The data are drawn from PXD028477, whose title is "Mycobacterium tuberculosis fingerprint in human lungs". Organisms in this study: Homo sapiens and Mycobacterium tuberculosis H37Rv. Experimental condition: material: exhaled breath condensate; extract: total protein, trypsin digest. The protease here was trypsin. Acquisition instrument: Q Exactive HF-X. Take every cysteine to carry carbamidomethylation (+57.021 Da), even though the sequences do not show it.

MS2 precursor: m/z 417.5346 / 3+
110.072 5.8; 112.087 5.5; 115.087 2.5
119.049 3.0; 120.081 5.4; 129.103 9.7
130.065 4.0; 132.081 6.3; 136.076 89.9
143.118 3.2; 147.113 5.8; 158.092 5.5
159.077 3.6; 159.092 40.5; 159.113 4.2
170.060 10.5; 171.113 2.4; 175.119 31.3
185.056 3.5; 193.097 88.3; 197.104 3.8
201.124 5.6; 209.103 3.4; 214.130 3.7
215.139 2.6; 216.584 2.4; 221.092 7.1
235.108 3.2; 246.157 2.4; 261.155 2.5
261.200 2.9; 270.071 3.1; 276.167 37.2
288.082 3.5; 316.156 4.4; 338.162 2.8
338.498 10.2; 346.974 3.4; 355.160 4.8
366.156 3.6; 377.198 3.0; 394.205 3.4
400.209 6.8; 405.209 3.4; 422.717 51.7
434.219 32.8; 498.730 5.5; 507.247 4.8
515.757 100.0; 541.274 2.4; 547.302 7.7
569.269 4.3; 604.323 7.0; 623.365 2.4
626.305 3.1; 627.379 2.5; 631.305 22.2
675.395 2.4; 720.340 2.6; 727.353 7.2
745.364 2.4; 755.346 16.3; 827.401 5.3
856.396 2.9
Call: GYWGRPEETR (prob. 0.99)
Calculated monoisotopic mass: 1249.5840 Da
Explained intensity: 69%
Protein: Acyl-AMP synthetase (fadD31, I6Y7V6)
Neutral mass: 1249.582 Da
Peaks accounted for: 112.087 immonium R-NH3 | 136.076 immonium Y | 158.092 y1-NH3 | 159.092 immonium W | 175.119 y1 | 193.097 a2 | 214.130 internal GR | 221.092 b2 | 276.167 y2 | 316.156 y5++ | 394.205 y6++ | 400.209 internal WGR | 405.209 y3 | 422.717 y7++ | 507.247 y8-NH3++ | 515.757 y8++ | 631.305 y5 | 827.401 y7-NH3